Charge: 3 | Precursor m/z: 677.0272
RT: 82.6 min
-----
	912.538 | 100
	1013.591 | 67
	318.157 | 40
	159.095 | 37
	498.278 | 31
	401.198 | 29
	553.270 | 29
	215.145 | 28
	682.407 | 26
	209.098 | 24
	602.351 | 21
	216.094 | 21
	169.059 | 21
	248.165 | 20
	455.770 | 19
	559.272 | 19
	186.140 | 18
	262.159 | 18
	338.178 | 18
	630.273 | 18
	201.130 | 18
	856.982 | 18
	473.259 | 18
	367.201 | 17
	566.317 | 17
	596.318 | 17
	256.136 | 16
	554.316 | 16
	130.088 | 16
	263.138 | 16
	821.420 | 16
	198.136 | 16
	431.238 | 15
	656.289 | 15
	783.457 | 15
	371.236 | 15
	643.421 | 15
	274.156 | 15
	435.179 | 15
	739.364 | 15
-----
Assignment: M[Oxidation]GIM[Oxidation]PGFIHTPGNIGIVSR
P(correct): 50%
Close rivals: M[Oxidation]GIMP[Oxidation]GFIHTPGNIGIVSR, probability 5%
The site of the modification is ambiguous.
Observed mass: 2028.060 Da
Fragment ions, taking the likeliest candidate: internal TPG (256.136); y2 (262.159); b3 (318.157); b4-CH4SO (401.198); b10²⁺ (559.272); y9 (912.538); y10 (1013.591)

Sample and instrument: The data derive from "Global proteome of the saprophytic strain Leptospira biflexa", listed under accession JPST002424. Sample conditions: organism: Leptospira biflexa; strain: serovar Patoc strain Patoc 1 (Paris); fraction: gel section 9. enzyme=trypsin. Which instrument? Q Exactive.